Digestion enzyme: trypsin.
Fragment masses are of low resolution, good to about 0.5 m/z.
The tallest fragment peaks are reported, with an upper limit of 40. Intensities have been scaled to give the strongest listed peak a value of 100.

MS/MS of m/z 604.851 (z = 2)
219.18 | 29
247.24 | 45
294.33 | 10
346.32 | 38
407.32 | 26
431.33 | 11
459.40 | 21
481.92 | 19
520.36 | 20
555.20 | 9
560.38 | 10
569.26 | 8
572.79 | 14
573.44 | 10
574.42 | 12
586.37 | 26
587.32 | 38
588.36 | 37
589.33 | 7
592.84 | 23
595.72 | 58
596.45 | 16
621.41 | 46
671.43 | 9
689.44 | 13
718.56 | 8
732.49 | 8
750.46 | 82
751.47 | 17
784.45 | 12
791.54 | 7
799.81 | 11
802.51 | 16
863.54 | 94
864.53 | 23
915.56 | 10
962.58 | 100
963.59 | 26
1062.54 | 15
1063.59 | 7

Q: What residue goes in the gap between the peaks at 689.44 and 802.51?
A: The peaks are 113.07 apart, matching leucine or isoleucine (L/I) with residue mass 113.08.

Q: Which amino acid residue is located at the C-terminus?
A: Lysine, i.e. K.

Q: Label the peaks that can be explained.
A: 294.33 y(2) | 407.32 y(3) | 520.36 y(4) | 621.41 y(5) | 750.46 y(6) | 863.54 y(7) | 962.58 y(8) | 481.92 y(8)²⁺ | 247.24 b(2) | 346.32 b(3) | 459.40 b(4) | 689.44 b(6) | 802.51 b(7) | 915.56 b(8) | 1062.54 b(9) | 732.49 y(6)-H2O | 671.43 b(6)-H2O | 784.45 b(7)-H2O | 219.18 a(2) | 431.33 a(4) | 560.38 a(5) | 595.72 p-H2O²⁺ | 751.47 y(6) isotope | 864.53 y(7) isotope | 963.59 y(8) isotope | 1063.59 b(9) isotope

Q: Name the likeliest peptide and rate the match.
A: VFVLETLLM[+15.9949]K - confident